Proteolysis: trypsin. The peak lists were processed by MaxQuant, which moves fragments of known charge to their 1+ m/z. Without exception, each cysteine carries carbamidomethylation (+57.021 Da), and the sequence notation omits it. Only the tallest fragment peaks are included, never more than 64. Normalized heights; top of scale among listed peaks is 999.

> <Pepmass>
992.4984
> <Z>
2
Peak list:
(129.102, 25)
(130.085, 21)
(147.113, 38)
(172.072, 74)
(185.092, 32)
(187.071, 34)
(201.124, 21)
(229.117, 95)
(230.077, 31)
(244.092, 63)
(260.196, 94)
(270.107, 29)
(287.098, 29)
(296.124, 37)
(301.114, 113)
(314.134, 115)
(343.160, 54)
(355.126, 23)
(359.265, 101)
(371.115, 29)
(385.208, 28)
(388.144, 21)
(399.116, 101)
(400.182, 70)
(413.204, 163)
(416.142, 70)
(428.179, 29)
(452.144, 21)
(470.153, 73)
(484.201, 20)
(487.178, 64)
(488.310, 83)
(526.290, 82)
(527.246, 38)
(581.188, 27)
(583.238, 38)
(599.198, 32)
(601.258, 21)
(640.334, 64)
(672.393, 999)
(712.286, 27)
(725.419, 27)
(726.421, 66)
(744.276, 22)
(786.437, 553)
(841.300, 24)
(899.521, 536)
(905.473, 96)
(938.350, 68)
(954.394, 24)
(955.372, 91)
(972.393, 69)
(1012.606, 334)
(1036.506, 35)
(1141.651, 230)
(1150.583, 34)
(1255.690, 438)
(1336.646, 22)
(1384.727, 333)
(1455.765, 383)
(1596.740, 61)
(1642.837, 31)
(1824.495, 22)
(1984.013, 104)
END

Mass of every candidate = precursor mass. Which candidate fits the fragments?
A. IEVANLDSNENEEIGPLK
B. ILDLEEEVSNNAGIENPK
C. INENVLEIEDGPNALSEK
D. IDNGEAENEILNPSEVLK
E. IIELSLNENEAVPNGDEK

Answer: D
How many b and y ions match? 2 for A, 1 for B, 1 for C, 16 for D and 1 for E.

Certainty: 99%
Ion assignments: 147.113 [y1], 260.196 [y2], 359.265 [y3], 488.310 [y4], 672.393 [y6], 786.437 [y7], 899.521 [y8], 1012.606 [y9], 1141.651 [y10], 1255.690 [y11], 1384.727 [y12], 1455.765 [y13], 229.117 [b2], 343.160 [b3], 400.182 [b4], 972.393 [b9], 129.102 [y1-H2O], 130.085 [y1-NH3], 583.238 [b6-NH3], 712.286 [b7-NH3], 955.372 [b9-NH3], 201.124 [a2], 172.072 [int(NG)], 185.092 [int(PS)], 187.071 [int(GE)], 230.077 [int(DN)], 244.092 [int(EN)], 287.098 [int(DNG)], 296.124 [int(PSE-H2O)], 301.114 [int(NGE)], 314.134 [int(PSE)], 413.204 [int(PSEV)], 416.142 [int(DNGE)], 428.179 [int(NPSE)], 526.290 [int(PSEVL)]